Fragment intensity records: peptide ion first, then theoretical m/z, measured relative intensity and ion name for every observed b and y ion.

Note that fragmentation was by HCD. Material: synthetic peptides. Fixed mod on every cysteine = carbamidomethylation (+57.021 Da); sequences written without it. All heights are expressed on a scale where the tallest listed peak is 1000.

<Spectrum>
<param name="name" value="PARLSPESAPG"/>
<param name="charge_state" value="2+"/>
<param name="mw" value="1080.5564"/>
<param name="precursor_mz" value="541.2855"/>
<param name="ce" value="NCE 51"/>
<productMz>169.10 173.09 244.13 263.16 325.20 438.28 525.31 751.41 838.44</productMz>
<rel>80 1000 20 20 170 30 160 130 40</rel>
<annotation>"b2" "y2" "y3" "b5^2" "b3" "b4" "b5" "b7" "b8"</annotation>
</Spectrum>

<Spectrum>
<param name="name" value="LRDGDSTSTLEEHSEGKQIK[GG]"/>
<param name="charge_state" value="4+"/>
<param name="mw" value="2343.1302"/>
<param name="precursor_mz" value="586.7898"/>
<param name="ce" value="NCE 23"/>
<productMz>279.14 322.65 373.18 416.69 471.24 504.93 533.94 557.27 567.62 585.30 644.30 649.82 706.36 745.35 756.89 800.40 832.38 850.93 894.44 933.43</productMz>
<rel>40 70 80 30 70 120 210 130 90 130 230 420 660 270 780 1000 100 100 50 40</rel>
<annotation>"b5^2" "b6^2" "b7^2" "b8^2" "y11^3" "y12^3" "y13^3" "b5" "y14^3" "y9^2" "b6" "y10^2" "y11^2" "b7" "y12^2" "y13^2" "b8" "y14^2" "y15^2" "b9"</annotation>
</Spectrum>

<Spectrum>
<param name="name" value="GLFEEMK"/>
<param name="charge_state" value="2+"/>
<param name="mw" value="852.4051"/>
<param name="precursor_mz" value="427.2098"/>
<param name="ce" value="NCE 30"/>
<productMz>147.11 171.11 278.15 342.16 407.20 536.24 683.31</productMz>
<rel>170 200 360 110 160 310 1000</rel>
<annotation>"y1" "b2" "y2" "y5^2" "y3" "y4" "y5"</annotation>
</Spectrum>

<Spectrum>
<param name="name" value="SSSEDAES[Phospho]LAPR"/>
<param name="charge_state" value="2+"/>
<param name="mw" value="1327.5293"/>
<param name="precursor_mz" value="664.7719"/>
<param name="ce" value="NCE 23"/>
<productMz>175.07 175.12 272.17 343.21 391.15 456.29 506.17 534.22 577.21 577.74 623.29 706.25 752.33 823.37 938.40 1057.37 1067.44 1154.47</productMz>
<rel>90 70 1000 360 110 60 180 80 80 310 300 80 210 270 460 150 120 200</rel>
<annotation>"b2" "y1" "y2" "y3" "b4" "y4" "b5" "y9^2" "b6" "y10^2" "y5" "b7" "y6" "y7" "y8" "b10" "y9" "y10"</annotation>
</Spectrum>